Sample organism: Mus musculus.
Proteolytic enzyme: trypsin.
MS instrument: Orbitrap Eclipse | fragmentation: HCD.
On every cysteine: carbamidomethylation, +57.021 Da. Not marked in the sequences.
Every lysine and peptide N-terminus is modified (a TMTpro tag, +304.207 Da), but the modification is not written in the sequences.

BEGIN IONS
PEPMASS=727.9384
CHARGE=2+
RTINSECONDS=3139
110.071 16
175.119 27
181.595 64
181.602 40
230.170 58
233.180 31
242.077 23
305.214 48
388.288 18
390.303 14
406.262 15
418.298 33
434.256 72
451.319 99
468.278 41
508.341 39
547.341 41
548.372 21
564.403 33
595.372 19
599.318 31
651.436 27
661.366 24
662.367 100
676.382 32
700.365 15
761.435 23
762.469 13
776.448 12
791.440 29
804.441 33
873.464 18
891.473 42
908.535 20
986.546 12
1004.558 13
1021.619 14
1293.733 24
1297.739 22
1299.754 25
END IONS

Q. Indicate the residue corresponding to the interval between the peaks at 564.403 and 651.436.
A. The residue mass of serine (S) is 87.032, which matches the gap of 87.033.

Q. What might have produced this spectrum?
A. ELEQSIK
Match confidence: confident
Could also be: none

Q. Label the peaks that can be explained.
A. 451.319 (y1) | 564.403 (y2) | 651.436 (y3) | 908.535 (y5) | 1021.619 (y6) | 434.256 (b1) | 547.341 (b2) | 676.382 (b3) | 804.441 (b4) | 891.473 (b5) | 1004.558 (b6) | 762.469 (y4-NH3) | 873.464 (b5-H2O) | 986.546 (b6-H2O) | 406.262 (a1) | 776.448 (a4) | 305.214 (tag ion)

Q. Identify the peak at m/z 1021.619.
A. m/z 1021.619 corresponds to y6, i.e. the last 6 residues (LEQSIK), charge 1+.

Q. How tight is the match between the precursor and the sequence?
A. The expected m/z is 727.9391, making the error -1.0 ppm.

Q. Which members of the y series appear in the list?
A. y1, y2, y3, y5 and y6.